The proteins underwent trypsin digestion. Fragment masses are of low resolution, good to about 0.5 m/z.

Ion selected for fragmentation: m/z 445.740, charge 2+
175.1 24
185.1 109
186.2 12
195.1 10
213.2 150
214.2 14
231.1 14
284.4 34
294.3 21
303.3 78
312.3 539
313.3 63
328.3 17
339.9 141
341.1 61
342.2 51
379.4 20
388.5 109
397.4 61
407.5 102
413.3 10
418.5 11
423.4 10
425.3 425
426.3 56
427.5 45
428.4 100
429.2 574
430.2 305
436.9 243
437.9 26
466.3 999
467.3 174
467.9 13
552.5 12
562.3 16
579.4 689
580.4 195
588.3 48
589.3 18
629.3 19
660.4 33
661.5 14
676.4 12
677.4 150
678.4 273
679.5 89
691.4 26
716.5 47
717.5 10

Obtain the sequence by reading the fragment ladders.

For the precursor at m/z 445.740 in charge state 2+, the neutral mass is 889.465 Da.

The y series goes from the C-terminus, and its starting value is water plus a proton (19.018):
y1 175.1: +156.1 = R
y2 303.3: +128.2 = K/Q
y3 466.3: +163.0 = Y
y4 579.4: +113.1 = L/I
y5 678.4: +99.0 = V
Interval from the last y ion to the full peptide (MH+): 212.1 = a gap (could be D + P, or L/I + V, in either order)

b series, N-terminal residue first, counted from a proton (1.007):
b2 213.2: +212.2 = a gap (could be D + P, or L/I + V, in either order)
b3 312.3: +99.1 = V
b4 425.3: +113.0 = L/I
b5 588.3: +163.0 = Y
b6 716.5: +128.2 = K/Q
What remains between the final b ion and the whole peptide (MH+, less water)? 156.0 = R

What the steps support is [212.2 Da]VLY(K/Q)R; they leave the rest open. Each L may be isoleucine.

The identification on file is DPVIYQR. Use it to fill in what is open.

DP weighs 212.080, for the gap of 212.2.
The peptide's calculated mass is 889.466 Da.

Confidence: 99%
Ions assigned: 175.1 y1; 185.1 a2; 213.2 b2; 284.4 a3; 294.3 b3-H2O; 303.3 y2; 312.3 b3; 339.9 y5 2+; 388.5 y6 2+; 397.4 a4; 425.3 b4; 426.3 b4 isotope; 436.9 precursor-H2O 2+; 466.3 y3; 467.3 y3 isotope; 579.4 y4; 580.4 y4 isotope; 588.3 b5; 589.3 b5 isotope; 660.4 y5-H2O; 678.4 y5; 679.5 y5 isotope; 716.5 b6; 717.5 b6 isotope